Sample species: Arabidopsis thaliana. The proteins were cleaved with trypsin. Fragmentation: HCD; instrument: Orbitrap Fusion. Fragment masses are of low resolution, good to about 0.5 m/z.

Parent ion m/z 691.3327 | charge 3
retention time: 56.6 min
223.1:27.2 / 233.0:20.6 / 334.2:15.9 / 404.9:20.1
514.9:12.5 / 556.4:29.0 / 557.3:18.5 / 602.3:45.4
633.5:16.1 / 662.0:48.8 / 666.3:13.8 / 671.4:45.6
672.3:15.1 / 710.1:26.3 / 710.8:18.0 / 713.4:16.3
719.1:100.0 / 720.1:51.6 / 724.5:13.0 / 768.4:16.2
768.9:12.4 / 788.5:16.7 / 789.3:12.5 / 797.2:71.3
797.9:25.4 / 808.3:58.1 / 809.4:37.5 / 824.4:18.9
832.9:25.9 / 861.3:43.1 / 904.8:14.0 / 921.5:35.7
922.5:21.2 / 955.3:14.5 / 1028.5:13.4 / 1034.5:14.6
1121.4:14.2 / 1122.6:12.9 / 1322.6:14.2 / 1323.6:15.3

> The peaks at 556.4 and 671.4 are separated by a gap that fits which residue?
Measured gap 115.0 versus residue mass 115.0: a match to aspartate (D).

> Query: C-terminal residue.
Arginine (R)

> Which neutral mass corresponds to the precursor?
The expression (m/z − 1.00728) × 3 evaluates to 2070.976 Da.

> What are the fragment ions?
y4 at 556.4, y5 +D at 671.4, y6 +H at 808.3, y6²⁺ at 404.9, y7 +I at 921.5, y8 +L at 1034.5, y9 +S at 1121.4, y11²⁺ +GS at 633.5, y12 +G at 1322.6, y12²⁺ at 662.0, y13²⁺ +N at 719.1, y14²⁺ +V at 768.4, y15²⁺ +G at 797.2, y17²⁺ +GA at 861.3, y19²⁺ +ST at 955.3, y13-H2O²⁺ at 710.1, b2-H2O at 233.0, b3-H2O at 334.2, a2 at 223.1, y5 iso1 at 672.3, y6 iso1 at 809.4, y7 iso1 at 922.5

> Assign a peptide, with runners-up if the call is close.
  YSTGAGVNGGSSLIHDFYAR | near certain

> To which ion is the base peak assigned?
It is y13²⁺ at m/z 719.1: the last 13 residues (NGGSSLIHDFYAR), charge 2+.